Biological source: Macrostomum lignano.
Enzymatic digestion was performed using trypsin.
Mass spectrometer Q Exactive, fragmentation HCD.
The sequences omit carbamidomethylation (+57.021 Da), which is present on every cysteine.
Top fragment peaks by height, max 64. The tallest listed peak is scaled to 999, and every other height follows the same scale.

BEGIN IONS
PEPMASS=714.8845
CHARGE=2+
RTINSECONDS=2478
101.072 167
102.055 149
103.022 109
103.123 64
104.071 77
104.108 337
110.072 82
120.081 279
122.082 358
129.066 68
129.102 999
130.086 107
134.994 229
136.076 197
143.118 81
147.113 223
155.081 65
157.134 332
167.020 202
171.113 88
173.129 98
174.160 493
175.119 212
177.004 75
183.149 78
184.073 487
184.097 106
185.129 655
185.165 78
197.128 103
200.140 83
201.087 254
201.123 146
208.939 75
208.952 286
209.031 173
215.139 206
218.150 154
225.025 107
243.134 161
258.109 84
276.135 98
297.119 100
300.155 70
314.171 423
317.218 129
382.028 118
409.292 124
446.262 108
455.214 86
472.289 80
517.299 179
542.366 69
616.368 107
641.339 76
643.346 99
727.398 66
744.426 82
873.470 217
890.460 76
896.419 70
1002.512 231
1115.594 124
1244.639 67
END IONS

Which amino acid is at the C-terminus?
Lysine (K)

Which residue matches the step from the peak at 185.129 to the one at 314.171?
Taking the difference yields 129.042, in agreement with glutamate (E), residue mass 129.043.

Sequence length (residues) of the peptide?
A total of 13 residues.

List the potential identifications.
IAELEEQVAEVAK
Estimated probability: 99%

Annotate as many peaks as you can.
y(1) = 147.113 | y(2) = 218.150 | y(3) = 317.218 | y(4) = 446.262 | y(5) = 517.299 | y(6) = 616.368 | y(7) = 744.426 | y(8) = 873.470 | y(9) = 1002.512 | y(10) = 1115.594 | y(11) = 1244.639 | b(2) = 185.129 | b(3) = 314.171 | y(1)-H2O = 129.102 | y(1)-NH3 = 130.086 | y(2)-H2O = 200.140 | y(2)-NH3 = 201.123 | y(7)-NH3 = 727.398 | a(2) = 157.134 | internal VAE = 300.155 | imm Q = 101.072 | imm E = 102.055

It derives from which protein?
General vesicular transport factor p115 (BOX15_Mlig032751g4, A0A267G3X1), residues 809 to 821 (not unique: other genes encoding it, 4).

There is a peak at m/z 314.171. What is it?
At m/z 314.171: b(3), corresponding to the first 3 residues (IAE), charge 1+.